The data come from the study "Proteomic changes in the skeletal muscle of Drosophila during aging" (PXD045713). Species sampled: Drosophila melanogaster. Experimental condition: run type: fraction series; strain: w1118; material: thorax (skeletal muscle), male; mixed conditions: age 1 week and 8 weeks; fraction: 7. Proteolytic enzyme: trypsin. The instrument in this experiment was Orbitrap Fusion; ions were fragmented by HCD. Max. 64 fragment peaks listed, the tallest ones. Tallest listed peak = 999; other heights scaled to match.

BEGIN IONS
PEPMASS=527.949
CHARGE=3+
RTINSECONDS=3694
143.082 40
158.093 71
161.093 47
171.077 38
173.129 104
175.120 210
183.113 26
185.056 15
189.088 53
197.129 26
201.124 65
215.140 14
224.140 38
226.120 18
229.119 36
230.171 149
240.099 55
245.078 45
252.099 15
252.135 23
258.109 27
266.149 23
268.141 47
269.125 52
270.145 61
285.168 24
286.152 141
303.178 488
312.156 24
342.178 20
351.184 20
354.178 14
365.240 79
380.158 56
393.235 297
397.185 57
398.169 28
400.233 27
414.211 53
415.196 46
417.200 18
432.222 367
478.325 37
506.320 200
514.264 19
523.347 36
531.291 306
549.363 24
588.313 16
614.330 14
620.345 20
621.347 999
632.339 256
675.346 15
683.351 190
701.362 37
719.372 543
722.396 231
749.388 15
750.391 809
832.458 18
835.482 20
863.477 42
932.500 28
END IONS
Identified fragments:
mz,ion
158.093,y1-NH3
161.093,internal ST-CO
171.077,internal ST-H2O
173.129,internal IS-CO
175.120,y1
183.113,internal IS-H2O
189.088,internal ST
201.124,internal IS
229.119,internal LD
230.171,whole tag
240.099,internal EQ-H2O
245.078,internal DE
258.109,internal EQ
266.149,y4++
285.168,y2-H2O
286.152,y2-NH3
303.178,y2
351.184,y6-H2O++
365.240,a1
393.235,b1
414.211,y3-H2O
415.196,y3-NH3
417.200,internal STVE
432.222,y3
478.325,a2
506.320,b2
514.264,y4-NH3
531.291,y4
614.330,y5-H2O
621.347,b3
632.339,y5
701.362,y6-H2O
719.372,y6
722.396,a4
750.391,b4
832.458,y7
835.482,a5
863.477,b5
932.500,b6-H2O
Leading candidate: [TMT6plex]-YLDEISTVEQR (0.99)
Mods: a TMT 6/10/11-plex tag on the N-terminus
Chemical formula: C66[13C]4H113N16[15N]O24
Theoretical neutral mass: 1580.8249 Da
Organism: Drosophila melanogaster